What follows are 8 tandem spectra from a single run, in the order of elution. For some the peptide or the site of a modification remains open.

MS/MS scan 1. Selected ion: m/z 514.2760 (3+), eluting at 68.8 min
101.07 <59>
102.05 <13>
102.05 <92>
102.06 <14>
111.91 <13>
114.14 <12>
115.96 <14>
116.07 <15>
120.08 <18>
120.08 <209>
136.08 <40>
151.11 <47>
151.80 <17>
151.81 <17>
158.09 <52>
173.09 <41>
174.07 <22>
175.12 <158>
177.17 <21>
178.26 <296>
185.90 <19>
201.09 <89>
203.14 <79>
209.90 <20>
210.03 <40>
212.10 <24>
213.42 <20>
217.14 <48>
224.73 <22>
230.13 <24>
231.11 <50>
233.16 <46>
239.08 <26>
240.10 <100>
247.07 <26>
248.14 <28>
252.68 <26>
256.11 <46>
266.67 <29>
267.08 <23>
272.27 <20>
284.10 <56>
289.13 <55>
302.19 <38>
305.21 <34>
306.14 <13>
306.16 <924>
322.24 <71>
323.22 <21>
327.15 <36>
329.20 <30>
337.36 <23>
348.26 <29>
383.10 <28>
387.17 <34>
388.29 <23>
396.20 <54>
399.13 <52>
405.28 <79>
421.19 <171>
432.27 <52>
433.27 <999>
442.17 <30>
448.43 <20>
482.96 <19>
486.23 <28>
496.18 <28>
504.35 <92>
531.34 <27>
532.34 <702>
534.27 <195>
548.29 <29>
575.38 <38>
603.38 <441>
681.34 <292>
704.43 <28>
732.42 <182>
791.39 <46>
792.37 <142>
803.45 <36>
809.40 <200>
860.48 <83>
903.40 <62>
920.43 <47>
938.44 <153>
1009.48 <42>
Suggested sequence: (+304.21)-QVAEQFLN(+0.98)MR, near certain, 99%
Modified residues: a TMTpro tag on the N-terminus and deamidation on N8
Chemical formula: C61[13C]7H110N16[15N]2O20S
Calculated mass: 1539.8040 Da
Precursor error: +1.4 ppm
Species: Mus musculus
Fragment assignments:
- 101.07: imm. Q
- 102.05: imm. E
- 120.08: imm. F
- 158.09: y_1-NH3
- 173.09: internal-AE-CO
- 175.12: y_1
- 201.09: internal-AE
- 247.07: internal-N(+0.98)M
- 289.13: y_2-NH3
- 305.21: tag ion
- 306.16: y_2
- 405.28: a_1
- 421.19: y_3
- 433.27: b_1
- 504.35: a_2
- 532.34: b_2
- 534.27: y_4
- 575.38: a_3
- 603.38: b_3
- 681.34: y_5
- 704.43: a_4
- 732.42: b_4
- 792.37: y_6-NH3
- 809.40: y_6
- 860.48: b_5
- 920.43: y_7-H2O
- 938.44: y_7
- 1009.48: y_8

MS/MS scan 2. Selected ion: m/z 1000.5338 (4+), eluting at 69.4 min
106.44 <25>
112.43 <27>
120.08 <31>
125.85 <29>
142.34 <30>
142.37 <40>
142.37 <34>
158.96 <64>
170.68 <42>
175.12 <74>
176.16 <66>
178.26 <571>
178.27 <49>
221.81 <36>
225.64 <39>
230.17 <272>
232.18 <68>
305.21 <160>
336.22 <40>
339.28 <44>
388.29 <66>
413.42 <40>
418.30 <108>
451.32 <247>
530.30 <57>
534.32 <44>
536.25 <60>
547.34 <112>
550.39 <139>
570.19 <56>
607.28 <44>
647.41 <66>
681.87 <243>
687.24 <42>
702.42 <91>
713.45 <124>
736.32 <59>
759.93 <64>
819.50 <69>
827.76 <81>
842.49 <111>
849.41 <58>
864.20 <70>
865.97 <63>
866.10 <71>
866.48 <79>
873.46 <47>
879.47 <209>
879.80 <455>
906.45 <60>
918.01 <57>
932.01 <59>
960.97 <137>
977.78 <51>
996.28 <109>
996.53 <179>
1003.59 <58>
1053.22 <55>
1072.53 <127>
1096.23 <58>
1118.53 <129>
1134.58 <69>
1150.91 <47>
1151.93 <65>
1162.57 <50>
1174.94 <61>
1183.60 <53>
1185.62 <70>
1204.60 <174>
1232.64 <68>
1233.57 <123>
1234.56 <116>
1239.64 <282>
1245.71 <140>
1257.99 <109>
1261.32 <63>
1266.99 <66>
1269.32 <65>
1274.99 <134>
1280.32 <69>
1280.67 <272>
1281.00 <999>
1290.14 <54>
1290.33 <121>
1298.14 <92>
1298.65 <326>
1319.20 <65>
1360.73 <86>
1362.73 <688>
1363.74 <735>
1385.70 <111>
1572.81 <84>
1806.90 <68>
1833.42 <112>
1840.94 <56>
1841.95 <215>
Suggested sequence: (+304.21)-LEAQTRPFDIRTEC(+57.02)FVPDDK(+304.21)EEYVK(+304.21) at M+1, likely, 70%; (+304.21)-LEAQTRPFDIR(+0.98)TEC(+57.02)FVPDDK(+304.21)EEYVK(+304.21), long shot, 5%
The 1 Da shift has two readings: isotope or deamidation.
Fragment assignments (best match):
- 120.08: imm. F
- 305.21: tag ion
- 418.30: b_1
- 451.32: y_1
- 547.34: b_2
- 550.39: y_2
- 681.87: b_9++
- 702.42: y_6++
- 713.45: y_3
- 759.93: y_7++
- 842.49: y_4
- 865.97: y_9++
- 879.47: y_16+++
- 879.80: y_16+++ iso1
- 1003.59: b_6
- 1134.58: b_16++
- 1298.14: b_19++
- 1298.65: b_19++ iso1
- 1362.73: b_9
- 1363.74: b_9 iso1

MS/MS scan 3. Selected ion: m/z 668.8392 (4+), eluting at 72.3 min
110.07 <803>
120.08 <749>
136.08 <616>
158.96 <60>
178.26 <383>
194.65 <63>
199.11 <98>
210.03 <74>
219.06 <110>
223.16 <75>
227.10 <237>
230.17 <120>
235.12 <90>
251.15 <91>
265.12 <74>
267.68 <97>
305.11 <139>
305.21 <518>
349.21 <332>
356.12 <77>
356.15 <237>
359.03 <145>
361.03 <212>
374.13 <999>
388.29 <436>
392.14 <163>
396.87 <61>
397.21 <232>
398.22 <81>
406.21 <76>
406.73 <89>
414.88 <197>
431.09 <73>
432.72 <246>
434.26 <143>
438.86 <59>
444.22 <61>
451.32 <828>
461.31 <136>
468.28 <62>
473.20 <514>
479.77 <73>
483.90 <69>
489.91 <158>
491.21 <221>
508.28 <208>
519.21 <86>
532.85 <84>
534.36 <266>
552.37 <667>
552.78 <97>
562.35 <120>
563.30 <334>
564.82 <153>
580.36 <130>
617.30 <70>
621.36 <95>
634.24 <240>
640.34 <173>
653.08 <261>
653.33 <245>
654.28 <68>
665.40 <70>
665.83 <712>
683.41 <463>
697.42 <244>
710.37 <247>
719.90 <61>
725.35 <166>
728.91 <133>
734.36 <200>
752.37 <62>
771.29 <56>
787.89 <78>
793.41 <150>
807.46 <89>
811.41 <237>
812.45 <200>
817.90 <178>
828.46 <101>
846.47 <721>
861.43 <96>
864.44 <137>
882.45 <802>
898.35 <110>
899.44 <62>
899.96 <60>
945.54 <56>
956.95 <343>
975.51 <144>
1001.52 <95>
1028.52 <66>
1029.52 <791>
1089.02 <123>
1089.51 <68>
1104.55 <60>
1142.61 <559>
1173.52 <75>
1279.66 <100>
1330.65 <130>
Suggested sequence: (+304.21)-HWTVTTLSGDMGSRAGFGLM(+15.99)AR at M+1, long shot, 30%
Fragment assignments:
- 110.07: imm. H
- 120.08: imm. F
- 305.21: tag ion
- 563.30: y_5
- 710.37: y_6
- 828.46: b_4

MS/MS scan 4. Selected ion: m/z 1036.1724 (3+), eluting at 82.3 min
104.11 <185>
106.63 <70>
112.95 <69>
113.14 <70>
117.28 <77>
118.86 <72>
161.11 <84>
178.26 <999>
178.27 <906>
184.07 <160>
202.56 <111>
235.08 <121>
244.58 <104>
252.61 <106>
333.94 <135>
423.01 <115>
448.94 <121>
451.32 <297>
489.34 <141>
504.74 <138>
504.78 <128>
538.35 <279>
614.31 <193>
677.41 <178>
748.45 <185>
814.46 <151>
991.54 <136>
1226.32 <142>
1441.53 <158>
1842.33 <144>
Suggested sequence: (+304.21)-ALSTANENDGYVDMSSFNAFESK(+304.21) at M+1, very likely, 85%
Modified residues: a TMTpro tag on the N-terminus and a TMTpro tag on K23
Chemical formula: C122[13C]14H207N29[15N]4O47S
Calculated mass: 3104.4894 Da
Species: Mus musculus
Fragment assignments:
- 451.32: y_1
- 489.34: b_2
- 538.35: y_2
- 677.41: b_4
- 748.45: b_5
- 814.46: y_4
- 991.54: b_7

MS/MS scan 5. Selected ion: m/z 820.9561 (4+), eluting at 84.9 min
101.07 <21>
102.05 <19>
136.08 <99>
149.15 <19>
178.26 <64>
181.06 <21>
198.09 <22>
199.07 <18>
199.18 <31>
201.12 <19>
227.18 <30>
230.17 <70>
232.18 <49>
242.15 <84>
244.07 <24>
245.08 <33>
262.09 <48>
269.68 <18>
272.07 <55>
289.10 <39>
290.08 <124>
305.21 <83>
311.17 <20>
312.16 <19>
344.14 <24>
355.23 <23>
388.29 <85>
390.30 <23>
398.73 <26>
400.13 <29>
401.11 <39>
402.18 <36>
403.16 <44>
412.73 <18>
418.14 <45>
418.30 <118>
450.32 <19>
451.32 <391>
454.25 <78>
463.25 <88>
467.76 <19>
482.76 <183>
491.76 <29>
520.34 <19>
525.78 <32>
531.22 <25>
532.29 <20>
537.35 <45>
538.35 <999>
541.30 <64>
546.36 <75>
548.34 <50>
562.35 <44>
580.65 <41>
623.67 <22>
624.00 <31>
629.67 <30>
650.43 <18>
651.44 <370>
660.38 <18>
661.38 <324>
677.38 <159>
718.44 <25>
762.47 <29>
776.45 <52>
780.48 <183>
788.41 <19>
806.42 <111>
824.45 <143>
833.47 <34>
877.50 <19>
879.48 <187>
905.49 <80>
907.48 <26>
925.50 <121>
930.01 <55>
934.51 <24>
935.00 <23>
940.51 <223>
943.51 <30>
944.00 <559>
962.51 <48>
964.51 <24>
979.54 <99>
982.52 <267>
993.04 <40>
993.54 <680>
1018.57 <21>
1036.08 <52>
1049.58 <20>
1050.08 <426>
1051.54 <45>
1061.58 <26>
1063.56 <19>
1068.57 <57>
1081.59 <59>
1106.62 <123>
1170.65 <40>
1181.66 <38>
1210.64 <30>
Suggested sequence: (+304.21)-LQDYTGVEK(+304.21)DEVILQC(+57.02)EISK(+304.21) at M+1, near certain, 99%
Modified residues: a TMTpro tag on the N-terminus, a TMTpro tag on K9, carbamidomethylation on C16 and a TMTpro tag on K20
Chemical formula: C126[13C]21H242N28[15N]6O46S
Calculated mass: 3278.7890 Da
Species: Mus musculus
Fragment assignments:
- 101.07: imm. Q
- 102.05: imm. E
- 136.08: imm. Y
- 199.18: internal-IL-CO
- 201.12: internal-IS
- 227.18: internal-IL
- 242.15: internal-LQ
- 245.08: internal-DE
- 262.09: internal-C(+57.02)E-CO
- 269.68: y_2++
- 272.07: internal-C(+57.02)E-H2O
- 289.10: internal-QC(+57.02)
- 290.08: internal-C(+57.02)E
- 305.21: tag ion
- 344.14: internal-DEV
- 355.23: internal-ILQ
- 390.30: a_1
- 400.13: internal-QC(+57.02)E-H2O
- 402.18: internal-LQC(+57.02)
- 403.16: internal-C(+57.02)EI
- 418.14: internal-QC(+57.02)E
- 418.30: b_1
- 451.32: y_1
- 520.34: y_2-H2O
- 525.78: y_6-H2O++
- 531.22: internal-LQC(+57.02)E
- 538.35: y_2
- 546.36: b_2
- 548.34: internal-K(+304.21)D
- 562.35: internal-EK(+304.21)
- 651.44: y_3
- 661.38: b_3
- 677.38: internal-EK(+304.21)D
- 718.44: internal-GVEK(+304.21)
- 762.47: y_4-H2O
- 776.45: internal-VEK(+304.21)D
- 780.48: y_4
- 806.42: internal-EK(+304.21)DE
- 824.45: b_4
- 879.48: b_10++
- 907.48: b_5-H2O
- 925.50: b_5
- 935.00: b_11-H2O++
- 940.51: y_5
- 944.00: b_11++
- 964.51: b_6-H2O
- 982.52: b_6
- 993.54: b_12++
- 1050.08: b_13++
- 1051.54: y_6-NH3
- 1068.57: y_6
- 1081.59: b_7
- 1106.62: b_14++
- 1170.65: b_15++
- 1181.66: y_7
- 1210.64: b_8

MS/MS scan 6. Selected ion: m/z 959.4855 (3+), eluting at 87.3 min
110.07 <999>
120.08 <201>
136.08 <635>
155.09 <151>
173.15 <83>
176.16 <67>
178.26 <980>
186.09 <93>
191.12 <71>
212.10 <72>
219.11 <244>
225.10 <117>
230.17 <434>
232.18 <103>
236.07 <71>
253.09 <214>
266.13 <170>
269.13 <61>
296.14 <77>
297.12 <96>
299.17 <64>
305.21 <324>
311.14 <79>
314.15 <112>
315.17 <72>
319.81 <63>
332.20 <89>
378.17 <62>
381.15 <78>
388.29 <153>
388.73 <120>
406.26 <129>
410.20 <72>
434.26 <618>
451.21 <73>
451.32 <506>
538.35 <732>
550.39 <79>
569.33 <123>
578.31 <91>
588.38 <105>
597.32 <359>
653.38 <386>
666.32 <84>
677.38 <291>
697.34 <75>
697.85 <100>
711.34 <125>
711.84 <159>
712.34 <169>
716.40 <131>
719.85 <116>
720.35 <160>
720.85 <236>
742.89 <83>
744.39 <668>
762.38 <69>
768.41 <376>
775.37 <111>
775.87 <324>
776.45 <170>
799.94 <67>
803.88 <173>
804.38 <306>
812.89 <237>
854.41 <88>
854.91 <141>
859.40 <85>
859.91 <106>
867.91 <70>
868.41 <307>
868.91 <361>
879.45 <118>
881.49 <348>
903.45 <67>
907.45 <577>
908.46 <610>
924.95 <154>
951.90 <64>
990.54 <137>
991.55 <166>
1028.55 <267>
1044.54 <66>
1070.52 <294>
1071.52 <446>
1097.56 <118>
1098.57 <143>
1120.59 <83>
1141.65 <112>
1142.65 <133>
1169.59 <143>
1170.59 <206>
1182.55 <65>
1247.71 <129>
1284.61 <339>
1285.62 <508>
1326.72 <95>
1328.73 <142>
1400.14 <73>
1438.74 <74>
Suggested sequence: (+304.21)-EYFYYVDHQGQLFLDDSK(+304.21) at M+1, likely, 80%; (+304.21)-EYFYYVDHQ(+0.98)GQLFLDDSK(+304.21), long shot, 5%
The 1 Da shift has two readings: isotope or deamidation.
Species: Mus musculus
Fragment assignments (best match):
- 110.07: imm. H
- 120.08: imm. F
- 136.08: imm. Y
- 186.09: internal-QG
- 225.10: internal-DH-CO
- 253.09: internal-DH
- 266.13: internal-HQ
- 299.17: internal-GQL
- 305.21: tag ion
- 311.14: internal-YF
- 314.15: internal-QGQ
- 378.17: internal-YVD
- 381.15: internal-DHQ
- 406.26: a_1
- 434.26: b_1
- 451.21: internal-HQGQ
- 451.32: y_1
- 538.35: y_2
- 569.33: a_2
- 597.32: b_2
- 653.38: y_3
- 711.34: b_8++
- 711.84: b_8++ iso1
- 712.34: b_8++ iso2
- 716.40: a_3
- 744.39: b_3
- 768.41: y_4
- 775.37: b_9++
- 775.87: b_9++ iso1
- 803.88: b_10++
- 804.38: b_10++ iso1
- 859.40: b_11-NH3++
- 859.91: b_11-NH3++ iso1
- 867.91: b_11++
- 868.41: b_11++ iso1
- 868.91: b_11++ iso2
- 879.45: a_4
- 881.49: y_5
- 907.45: b_4
- 908.46: b_4 iso1
- 1028.55: y_6
- 1070.52: b_5
- 1071.52: b_5 iso1
- 1141.65: y_7
- 1142.65: y_7 iso1
- 1169.59: b_6
- 1170.59: b_6 iso1
- 1284.61: b_7
- 1285.62: b_7 iso1
- 1326.72: y_9

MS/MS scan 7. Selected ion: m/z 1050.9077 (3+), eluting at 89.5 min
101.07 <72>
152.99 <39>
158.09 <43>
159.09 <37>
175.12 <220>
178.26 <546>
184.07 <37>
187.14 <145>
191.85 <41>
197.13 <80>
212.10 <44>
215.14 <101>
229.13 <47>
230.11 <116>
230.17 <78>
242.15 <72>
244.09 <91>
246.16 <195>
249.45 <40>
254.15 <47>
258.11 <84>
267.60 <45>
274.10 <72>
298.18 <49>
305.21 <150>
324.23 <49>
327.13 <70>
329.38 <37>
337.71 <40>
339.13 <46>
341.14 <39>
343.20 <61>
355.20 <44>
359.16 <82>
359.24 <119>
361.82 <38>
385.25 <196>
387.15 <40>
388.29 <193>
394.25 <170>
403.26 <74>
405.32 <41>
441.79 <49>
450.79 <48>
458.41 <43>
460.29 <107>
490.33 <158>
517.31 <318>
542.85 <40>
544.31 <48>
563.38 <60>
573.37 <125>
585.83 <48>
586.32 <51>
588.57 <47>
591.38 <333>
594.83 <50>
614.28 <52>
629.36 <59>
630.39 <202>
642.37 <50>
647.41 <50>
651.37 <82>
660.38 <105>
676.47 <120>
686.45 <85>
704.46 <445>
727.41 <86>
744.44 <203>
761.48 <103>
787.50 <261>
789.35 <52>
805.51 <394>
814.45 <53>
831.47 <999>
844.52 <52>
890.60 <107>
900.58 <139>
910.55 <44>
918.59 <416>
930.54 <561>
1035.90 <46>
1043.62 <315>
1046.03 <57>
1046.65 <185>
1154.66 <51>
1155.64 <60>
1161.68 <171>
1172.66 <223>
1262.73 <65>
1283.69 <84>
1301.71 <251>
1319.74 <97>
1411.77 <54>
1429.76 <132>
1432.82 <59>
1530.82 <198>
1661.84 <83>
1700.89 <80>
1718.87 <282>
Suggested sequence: K(+304.21)GTITIQDTGIGMTQEELVSNLGTIAR, near certain, 99%
Modified residues: a TMTpro tag on K1
Chemical formula: C128[13C]7H233N35[15N]2O46S
Calculated mass: 3149.6927 Da
Precursor error: +2.7 ppm
Species: Mus musculus
Fragment assignments:
- 101.07: imm. Q
- 158.09: y_1-NH3
- 175.12: y_1
- 187.14: internal-TI-CO
- 197.13: internal-TI-H2O
- 212.10: internal-TQ-H2O
- 215.14: internal-TI
- 229.13: y_2-NH3
- 230.11: internal-TQ
- 242.15: internal-IQ
- 244.09: internal-QD
- 246.16: y_2
- 258.11: internal-QE
- 274.10: internal-DTG
- 305.21: tag ion
- 343.20: internal-TIQ
- 359.16: internal-TQE
- 359.24: y_3
- 387.15: internal-QEE
- 394.25: b_5-H2O++
- 403.26: b_5++
- 405.32: a_1
- 450.79: b_6-H2O++
- 460.29: y_4
- 490.33: b_2
- 517.31: y_5
- 563.38: a_3
- 573.37: b_3-H2O
- 591.38: b_3
- 630.39: y_6
- 651.37: b_10-H2O++
- 660.38: b_10++
- 676.47: a_4
- 686.45: b_4-H2O
- 704.46: b_4
- 727.41: y_7-NH3
- 744.44: y_7
- 787.50: b_5-H2O
- 805.51: b_5
- 814.45: y_8-NH3
- 831.47: y_8
- 890.60: a_6
- 900.58: b_6-H2O
- 918.59: b_6
- 930.54: y_9
- 1043.62: y_10
- 1046.03: b_17-NH3++
- 1046.65: b_7
- 1154.66: y_11-H2O
- 1155.64: y_11-NH3
- 1161.68: b_8
- 1172.66: y_11
- 1262.73: b_9
- 1283.69: y_12-H2O
- 1301.71: y_12
- 1319.74: b_10
- 1411.77: y_13-H2O
- 1429.76: y_13
- 1432.82: b_11
- 1530.82: y_14
- 1661.84: y_15
- 1718.87: y_16

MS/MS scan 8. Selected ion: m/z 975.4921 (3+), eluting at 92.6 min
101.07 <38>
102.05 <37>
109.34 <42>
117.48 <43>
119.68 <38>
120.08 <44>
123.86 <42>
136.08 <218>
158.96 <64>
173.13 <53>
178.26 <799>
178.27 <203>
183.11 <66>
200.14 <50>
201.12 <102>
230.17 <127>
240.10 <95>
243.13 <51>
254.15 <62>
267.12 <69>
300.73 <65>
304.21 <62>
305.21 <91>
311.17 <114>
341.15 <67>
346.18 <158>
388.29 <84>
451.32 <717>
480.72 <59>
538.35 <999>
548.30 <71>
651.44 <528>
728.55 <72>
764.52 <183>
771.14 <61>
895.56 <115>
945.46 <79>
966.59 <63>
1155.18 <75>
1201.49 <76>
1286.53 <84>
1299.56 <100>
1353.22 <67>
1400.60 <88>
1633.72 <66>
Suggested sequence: VTYMEEERNFTTEQVTAMLLSK(+304.21), very likely, 90%
Modified residues: a TMTpro tag on K22
Chemical formula: C121[13C]7H207N29[15N]2O42S2
Calculated mass: 2923.4632 Da
Precursor error: -3.0 ppm
Species: Mus musculus
Fragment assignments:
- 101.07: imm. Q
- 102.05: imm. E
- 120.08: imm. F
- 136.08: imm. Y
- 173.13: a_2
- 183.11: b_2-H2O
- 201.12: b_2
- 305.21: tag ion
- 346.18: b_3-H2O
- 451.32: y_1
- 538.35: y_2
- 651.44: y_3
- 764.52: y_4
- 895.56: y_5
- 966.59: y_6
- 1299.56: b_10
- 1400.60: b_11

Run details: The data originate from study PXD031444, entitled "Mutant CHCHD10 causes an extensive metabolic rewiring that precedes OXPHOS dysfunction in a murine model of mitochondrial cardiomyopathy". Sample origin: Mus musculus. Sample details: material: heart. Proteins were cut into peptides with trypsin. Measured on Orbitrap Fusion Lumos (HCD).